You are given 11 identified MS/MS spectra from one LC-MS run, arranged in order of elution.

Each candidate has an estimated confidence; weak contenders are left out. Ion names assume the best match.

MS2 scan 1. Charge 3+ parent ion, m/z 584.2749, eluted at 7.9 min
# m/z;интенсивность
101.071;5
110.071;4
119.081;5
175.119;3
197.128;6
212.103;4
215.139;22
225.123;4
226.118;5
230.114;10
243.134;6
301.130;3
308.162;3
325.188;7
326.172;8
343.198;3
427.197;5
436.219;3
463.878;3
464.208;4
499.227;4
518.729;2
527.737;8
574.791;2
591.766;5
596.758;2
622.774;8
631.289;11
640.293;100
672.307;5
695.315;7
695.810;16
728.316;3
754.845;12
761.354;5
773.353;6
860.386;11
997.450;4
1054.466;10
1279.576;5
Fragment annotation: y1 = 175.119, y6 = 672.307, y7 = 773.353, y8 = 860.386, y9 = 997.450, y9++ = 499.227, y10 = 1054.466, y10++ = 527.737, y11++ = 591.766, y12 = 1279.576, y12++ = 640.293, y14++ = 754.845, b2 = 243.134, y10-H2O++ = 518.729, y12-H2O++ = 631.289, y13-H2O++ = 695.315, y13-NH3++ = 695.810, b2-H2O = 225.123, b3-H2O = 326.172, a2 = 215.139, int TQ-H2O = 212.103, int QP = 226.118, int TQ = 230.114, int LTQ-H2O = 325.188, int LTQ = 343.198, imm Q = 101.071, imm H = 110.071
Possible sequences:
1. ELTQPQGHSTSGSHER, 99%

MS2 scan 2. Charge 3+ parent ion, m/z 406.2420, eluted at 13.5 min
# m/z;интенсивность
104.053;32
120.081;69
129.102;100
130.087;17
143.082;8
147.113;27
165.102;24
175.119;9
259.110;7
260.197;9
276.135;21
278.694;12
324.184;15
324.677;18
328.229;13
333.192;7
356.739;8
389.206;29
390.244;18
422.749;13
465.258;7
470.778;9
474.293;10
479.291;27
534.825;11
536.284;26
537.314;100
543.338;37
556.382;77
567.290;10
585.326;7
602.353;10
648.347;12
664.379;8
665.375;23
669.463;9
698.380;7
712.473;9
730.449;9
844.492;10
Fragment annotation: y1 = 147.113, y2 = 260.197, y4 = 474.293, y5 = 602.353, y6 = 730.449, y7 = 844.492, y7++ = 422.749, y8++ = 479.291, y9++ = 543.338, y1-H2O = 129.102, y1-NH3 = 130.087, y5-NH3 = 585.326, y8-NH3++ = 470.778, y9-NH3++ = 534.825, imm M = 104.053
Possible sequences:
1. MKLNKQDVLK, 99%

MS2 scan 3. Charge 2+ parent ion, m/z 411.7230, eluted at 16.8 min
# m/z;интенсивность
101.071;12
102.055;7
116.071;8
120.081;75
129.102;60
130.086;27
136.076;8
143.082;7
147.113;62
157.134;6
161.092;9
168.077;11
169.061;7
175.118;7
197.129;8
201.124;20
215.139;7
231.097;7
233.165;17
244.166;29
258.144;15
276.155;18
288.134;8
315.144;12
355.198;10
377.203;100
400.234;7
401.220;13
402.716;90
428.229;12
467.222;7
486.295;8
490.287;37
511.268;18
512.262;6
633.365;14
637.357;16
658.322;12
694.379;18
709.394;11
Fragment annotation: y1 = 147.113, y2 = 276.155, y3 = 377.203, y4 = 490.287, y5 = 637.357, y6 = 694.379, y1-H2O = 129.102, y1-NH3 = 130.086, y2-H2O = 258.144, b2-H2O = 168.077, b2-NH3 = 169.061, b3-H2O = 315.144, b4-H2O = 428.229, b6-H2O = 658.322, a1 = 101.071, precursor-H2O++ = 402.716, int IT-H2O = 197.129, int IT = 215.139, int TE = 231.097, imm E = 102.055, imm F = 120.081
Possible sequences:
1. QGFITEK, 99%

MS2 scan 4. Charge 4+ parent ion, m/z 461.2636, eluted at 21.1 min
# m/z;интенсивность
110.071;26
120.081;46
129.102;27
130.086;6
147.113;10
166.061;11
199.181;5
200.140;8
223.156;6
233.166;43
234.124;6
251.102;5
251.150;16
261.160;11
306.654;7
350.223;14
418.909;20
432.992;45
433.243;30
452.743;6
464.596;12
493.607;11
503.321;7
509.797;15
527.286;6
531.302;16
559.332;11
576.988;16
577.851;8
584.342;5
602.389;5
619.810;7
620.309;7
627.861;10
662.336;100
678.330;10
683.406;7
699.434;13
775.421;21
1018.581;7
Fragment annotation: y1 = 147.113, y8 = 1018.581, y8++ = 509.797, y9++ = 559.332, y10++ = 627.861, y10+++ = 418.909, y11+++ = 464.596, y12+++ = 493.607, y13+++ = 531.302, y14+++ = 576.988, y14++++ = 432.992, b2 = 251.150, y1-H2O = 129.102, y1-NH3 = 130.086, a2 = 223.156, imm H = 110.071, imm F = 120.081, y14++++ isotope = 433.243
Possible sequences:
1. IHLSHHVFIRPPNFK, 99%

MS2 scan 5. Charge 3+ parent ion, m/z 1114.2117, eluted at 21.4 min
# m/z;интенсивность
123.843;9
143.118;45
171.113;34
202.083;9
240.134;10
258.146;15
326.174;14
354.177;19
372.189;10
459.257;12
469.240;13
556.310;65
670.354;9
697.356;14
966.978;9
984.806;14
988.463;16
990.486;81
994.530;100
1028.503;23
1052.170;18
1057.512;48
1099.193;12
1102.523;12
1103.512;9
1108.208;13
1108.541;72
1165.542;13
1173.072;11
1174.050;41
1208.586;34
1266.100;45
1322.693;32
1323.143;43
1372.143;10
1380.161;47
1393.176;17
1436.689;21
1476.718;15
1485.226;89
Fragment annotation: y4 = 459.257, y5 = 556.310, y6 = 670.354, y9 = 994.530, y19++ = 1108.541, y20++ = 1173.072, y21++ = 1208.586, y22++ = 1266.100, y24++ = 1380.161, y25++ = 1436.689, y26++ = 1485.226, y27+++ = 1028.503, y28+++ = 1057.512, b2 = 171.113, b3 = 258.146, b4 = 372.189, b5 = 469.240, b7 = 697.356, b17++ = 966.978, b21++ = 1174.050, b25++ = 1393.176, y26-NH3++ = 1476.718, b3-H2O = 240.134, b4-H2O = 354.177, b21-NH3++ = 1165.542, a2 = 143.118, precursor-H2O+++ = 1108.208, int SN = 202.083, int PID = 326.174
Possible sequences:
1. GISNPIDIDAEEQERHKNQGDPINNPPNTK, 99%

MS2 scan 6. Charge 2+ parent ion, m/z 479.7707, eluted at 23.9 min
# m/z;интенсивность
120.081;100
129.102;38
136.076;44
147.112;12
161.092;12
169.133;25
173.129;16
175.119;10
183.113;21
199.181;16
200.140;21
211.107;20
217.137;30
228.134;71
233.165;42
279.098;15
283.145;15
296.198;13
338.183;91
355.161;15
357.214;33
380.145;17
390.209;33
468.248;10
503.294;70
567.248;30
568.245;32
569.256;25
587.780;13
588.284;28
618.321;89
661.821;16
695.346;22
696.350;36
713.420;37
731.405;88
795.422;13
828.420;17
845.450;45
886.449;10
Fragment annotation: y3 = 390.209, y4 = 503.294, y5 = 618.321, y6 = 731.405, y7 = 845.450, b2 = 228.134, y7-NH3 = 828.420, b2-NH3 = 211.107, a2 = 200.140
Possible sequences:
1. LNLDISRQ, 99%

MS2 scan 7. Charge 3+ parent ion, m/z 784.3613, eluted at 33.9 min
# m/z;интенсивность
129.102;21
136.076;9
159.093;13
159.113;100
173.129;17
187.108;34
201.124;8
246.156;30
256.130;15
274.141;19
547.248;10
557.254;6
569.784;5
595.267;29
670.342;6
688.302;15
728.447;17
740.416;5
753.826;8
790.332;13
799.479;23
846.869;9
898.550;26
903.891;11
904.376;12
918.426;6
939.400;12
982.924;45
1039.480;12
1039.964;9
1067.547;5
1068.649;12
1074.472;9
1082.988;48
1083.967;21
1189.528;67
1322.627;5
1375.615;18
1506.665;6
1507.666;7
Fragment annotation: y2 = 246.156, y5 = 547.248, y7 = 790.332, y8 = 918.426, y10 = 1189.528, y10++ = 595.267, y11 = 1375.615, y11++ = 688.302, y12 = 1506.665, y12++ = 753.826, y13++ = 846.869, y14++ = 903.891, y15++ = 939.400, y16++ = 982.924, y17++ = 1039.480, y18++ = 1082.988, b2 = 187.108, b3 = 274.141, y9-H2O = 1074.472, b3-H2O = 256.130, a2 = 159.113, int SL-CO = 173.129, int SL = 201.124, imm W = 159.093, y12 isotope = 1507.666
Possible sequences:
1. SVSLSANWMWPC[+71.0371]KNEGEDAR, 90%

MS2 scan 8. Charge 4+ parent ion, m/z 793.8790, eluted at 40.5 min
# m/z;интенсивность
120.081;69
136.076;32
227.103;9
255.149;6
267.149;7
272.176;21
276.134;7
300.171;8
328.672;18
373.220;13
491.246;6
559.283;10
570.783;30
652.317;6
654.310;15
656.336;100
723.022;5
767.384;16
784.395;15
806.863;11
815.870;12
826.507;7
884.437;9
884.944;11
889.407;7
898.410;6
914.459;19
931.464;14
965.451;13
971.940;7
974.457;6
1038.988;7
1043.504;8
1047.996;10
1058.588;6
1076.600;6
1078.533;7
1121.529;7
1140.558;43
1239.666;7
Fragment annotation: y3 = 373.220, y5 = 559.283, y6 = 656.336, y6++ = 328.672, y7 = 784.395, y8 = 931.464, y9 = 1078.533, b2 = 300.171, b17++ = 974.457, b18++ = 1047.996, b19++ = 1121.529, b17-H2O++ = 965.451, b18-H2O++ = 1038.988, a2 = 272.176, int EP = 227.103, int FQ = 276.134, imm F = 120.081
Possible sequences:
1. WLPNILTDHHEMGTNSTFFFQPGEPTR, 90%
Looks chimeric with: AKELGLTIYSYPEFLYEQSK, charge 3, m/z 793.74; its peaks: y4 = 491.246, y5 = 654.310, b8 = 826.507, y7 = 914.459, y8 = 1043.504, b10 = 1076.600, y9 = 1140.558, b11 = 1239.666

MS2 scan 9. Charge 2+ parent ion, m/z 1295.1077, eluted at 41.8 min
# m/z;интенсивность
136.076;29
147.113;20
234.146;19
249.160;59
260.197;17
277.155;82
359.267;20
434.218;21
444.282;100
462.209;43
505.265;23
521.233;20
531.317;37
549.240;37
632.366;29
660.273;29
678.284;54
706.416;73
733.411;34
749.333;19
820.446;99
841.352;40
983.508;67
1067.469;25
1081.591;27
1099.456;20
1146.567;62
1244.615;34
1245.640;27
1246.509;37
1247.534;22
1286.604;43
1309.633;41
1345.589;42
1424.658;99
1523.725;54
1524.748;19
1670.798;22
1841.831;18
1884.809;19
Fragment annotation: y1 = 147.113, y2 = 234.146, y4 = 444.282, y5 = 531.317, y6 = 632.366, y7 = 733.411, y8 = 820.446, y9 = 983.508, y10 = 1146.567, y11 = 1309.633, b2 = 277.155, b4 = 505.265, b6 = 749.333, b9 = 1067.469, a2 = 249.160, precursor-NH3++ = 1286.604, imm Y = 136.076
Possible sequences:
1. YLIDEDGNFVNYYYSTTSPLSK, 99%

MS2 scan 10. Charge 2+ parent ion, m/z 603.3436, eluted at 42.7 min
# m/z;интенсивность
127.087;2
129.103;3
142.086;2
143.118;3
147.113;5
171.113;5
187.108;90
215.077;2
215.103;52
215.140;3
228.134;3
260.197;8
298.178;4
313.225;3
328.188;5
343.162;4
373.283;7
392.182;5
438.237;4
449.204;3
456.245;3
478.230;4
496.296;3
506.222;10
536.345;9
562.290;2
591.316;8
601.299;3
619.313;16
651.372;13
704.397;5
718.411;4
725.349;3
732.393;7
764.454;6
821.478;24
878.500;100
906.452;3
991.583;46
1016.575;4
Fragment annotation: y1 = 147.113, y2 = 260.197, y3 = 373.283, y4 = 536.345, y5 = 651.372, y6 = 764.454, y7 = 821.478, y8 = 878.500, y9 = 991.583, y9++ = 496.296, b2 = 215.103, b3 = 328.188, y1-H2O = 129.103, a2 = 187.108, int LG-CO = 143.118, int LG = 171.113, int LGG = 228.134, int GGID = 343.162, int IDY = 392.182, int GIDY = 449.204
Possible sequences:
1. DVLGGIDYILK, 99%

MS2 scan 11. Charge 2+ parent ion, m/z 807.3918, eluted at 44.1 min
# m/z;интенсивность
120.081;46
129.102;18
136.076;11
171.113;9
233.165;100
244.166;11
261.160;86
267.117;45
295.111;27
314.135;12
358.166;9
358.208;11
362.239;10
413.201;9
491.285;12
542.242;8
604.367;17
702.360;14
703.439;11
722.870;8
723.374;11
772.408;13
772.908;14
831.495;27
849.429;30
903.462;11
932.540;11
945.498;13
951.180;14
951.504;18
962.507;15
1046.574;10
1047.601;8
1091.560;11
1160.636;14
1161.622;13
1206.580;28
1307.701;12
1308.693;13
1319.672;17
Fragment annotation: y2 = 244.166, y3 = 358.208, y6 = 702.360, y7 = 849.429, y8 = 962.507, y9 = 1091.560, y10 = 1206.580, y11 = 1319.672, b2 = 295.111, y1-H2O = 129.102, y8-NH3 = 945.498, a2 = 267.117, imm F = 120.081, imm Y = 136.076
Possible sequences:
1. MYIDEIFC[+71.0371]GLNPK, 90%

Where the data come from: Species listed for the study: Cellulophaga lytica and Pseudosulfitobacter pseudonitzschiae. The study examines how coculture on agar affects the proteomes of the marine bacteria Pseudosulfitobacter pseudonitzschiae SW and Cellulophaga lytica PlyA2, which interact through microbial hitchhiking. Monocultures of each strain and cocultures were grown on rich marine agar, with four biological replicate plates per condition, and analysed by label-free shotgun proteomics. Sample details: material: cells from agar colonies; medium: RMAR agar (1.2% agar). The proteins were cleaved with trypsin. Acquisition: HCD on Orbitrap Exploris 480.